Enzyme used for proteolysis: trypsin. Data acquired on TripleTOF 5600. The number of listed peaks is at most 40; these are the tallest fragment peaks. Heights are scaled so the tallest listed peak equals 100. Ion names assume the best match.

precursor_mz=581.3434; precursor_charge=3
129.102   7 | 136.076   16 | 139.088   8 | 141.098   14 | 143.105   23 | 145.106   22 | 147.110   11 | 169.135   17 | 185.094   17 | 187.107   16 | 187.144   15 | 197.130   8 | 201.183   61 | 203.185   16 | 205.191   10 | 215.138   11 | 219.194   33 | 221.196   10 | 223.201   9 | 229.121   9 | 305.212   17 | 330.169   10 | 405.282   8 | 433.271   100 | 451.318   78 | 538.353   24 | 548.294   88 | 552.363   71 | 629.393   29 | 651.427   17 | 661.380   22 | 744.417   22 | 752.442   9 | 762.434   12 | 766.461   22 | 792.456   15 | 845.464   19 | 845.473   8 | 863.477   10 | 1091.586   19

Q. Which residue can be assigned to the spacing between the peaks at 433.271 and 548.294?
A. Subtraction gives 115.023, which matches the residue mass of aspartate (D) (115.027).

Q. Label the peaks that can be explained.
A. y(1) +K[iTRAQ8plex] 451.32 | y(2) +T 552.36 | y(3) +V 651.43 | y(4) +D 766.46 | b(1) +[iTRAQ8plex]-Q 433.27 | b(2) +D 548.29 | b(3) +L 661.38 | b(4) +T 762.43 | b(5) +T 863.48 | b(7) +LD 1091.59 | b(4)-H2O 744.42 | b(5)-H2O 845.46 | a(1) 405.28 | internal LT-CO 187.14 | internal LT-H2O 197.13 | internal LT 215.14 | tag ion 305.21

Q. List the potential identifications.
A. [iTRAQ8plex]-QDLTTLDVTK[iTRAQ8plex] - 99%

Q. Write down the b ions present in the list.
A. b1, b2, b3, b4, b5 and b7.

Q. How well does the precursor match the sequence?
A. The calculated m/z equals 581.3434; accordingly, the error equals 0.0 ppm.

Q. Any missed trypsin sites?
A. Zero missed sites.